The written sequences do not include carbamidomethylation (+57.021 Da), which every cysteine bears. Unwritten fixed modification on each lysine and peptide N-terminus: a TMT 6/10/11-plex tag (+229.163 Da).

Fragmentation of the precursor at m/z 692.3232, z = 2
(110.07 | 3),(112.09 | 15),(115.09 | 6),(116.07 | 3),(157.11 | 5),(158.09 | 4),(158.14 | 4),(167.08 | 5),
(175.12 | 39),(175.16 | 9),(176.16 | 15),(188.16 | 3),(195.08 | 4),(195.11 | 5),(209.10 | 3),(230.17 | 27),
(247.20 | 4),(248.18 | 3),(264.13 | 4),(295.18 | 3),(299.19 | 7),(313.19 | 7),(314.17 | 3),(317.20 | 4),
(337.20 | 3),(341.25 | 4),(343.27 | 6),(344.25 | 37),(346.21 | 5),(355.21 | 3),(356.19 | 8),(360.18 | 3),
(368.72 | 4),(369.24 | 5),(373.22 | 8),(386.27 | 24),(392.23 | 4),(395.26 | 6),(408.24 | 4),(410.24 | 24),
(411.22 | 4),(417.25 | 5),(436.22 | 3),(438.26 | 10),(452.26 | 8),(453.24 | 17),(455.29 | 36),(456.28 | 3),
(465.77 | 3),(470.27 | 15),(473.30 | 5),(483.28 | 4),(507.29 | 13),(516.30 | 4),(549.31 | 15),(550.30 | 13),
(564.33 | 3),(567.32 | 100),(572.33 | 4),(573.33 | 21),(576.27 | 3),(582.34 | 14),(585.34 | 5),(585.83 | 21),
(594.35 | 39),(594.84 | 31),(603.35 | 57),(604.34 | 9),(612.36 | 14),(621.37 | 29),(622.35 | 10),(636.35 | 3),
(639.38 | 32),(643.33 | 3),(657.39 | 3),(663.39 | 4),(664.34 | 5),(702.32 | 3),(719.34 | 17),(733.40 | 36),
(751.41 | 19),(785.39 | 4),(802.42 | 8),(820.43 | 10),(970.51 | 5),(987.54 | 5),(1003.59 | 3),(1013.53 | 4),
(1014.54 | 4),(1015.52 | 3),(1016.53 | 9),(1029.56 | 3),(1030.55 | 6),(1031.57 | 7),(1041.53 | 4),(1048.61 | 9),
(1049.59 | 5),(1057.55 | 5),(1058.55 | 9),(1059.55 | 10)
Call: RS[Phospho]PS[Phospho]PPPTR
Confidence: near certain
Modifications: phosphorylation on S2 and phosphorylation on S4 | Calculated mass: 1382.6312 Da | Explained intensity: 37% | Protein match: Serine/arginine repetitive matrix protein 1 (SRRM1, Q8IYB3) | Location: 548-556 | Organism: Homo sapiens | Precursor neutral mass: 1382.632 Da | Residues the ladder does not order: S2-S4, P7-T8
Assignments:
  567.32 y5+
  175.12 y1+
  733.40 y7-H3PO4+
  455.29 b2-H3PO4+
  230.17 whole tag
  386.27 b1+
  719.34 b4-H3PO4+
  453.24 y4-NH3+
  549.31 y5-H2O+
  470.27 y4+
  112.09 immonium R-NH3
  550.30 y5-NH3+
  373.22 y3+
  356.19 y3-NH3+
  452.26 y4-H2O+
  157.11 y1-H2O+
  158.09 y1-NH3+
  360.18 b4-H3PO4++
  636.35 y6-H3PO4+
  355.21 y3-H2O+
  643.33 precursor-H3PO4++

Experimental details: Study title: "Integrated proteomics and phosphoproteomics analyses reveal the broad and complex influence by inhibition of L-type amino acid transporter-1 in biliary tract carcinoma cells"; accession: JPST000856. Source organism: Homo sapiens. Conditions of this sample: strain: KKU-100; material: biliary tract cancer cells; extract: IMAC phosphopeptide enrichment. Protease used: trypsin. MS used: Q Exactive.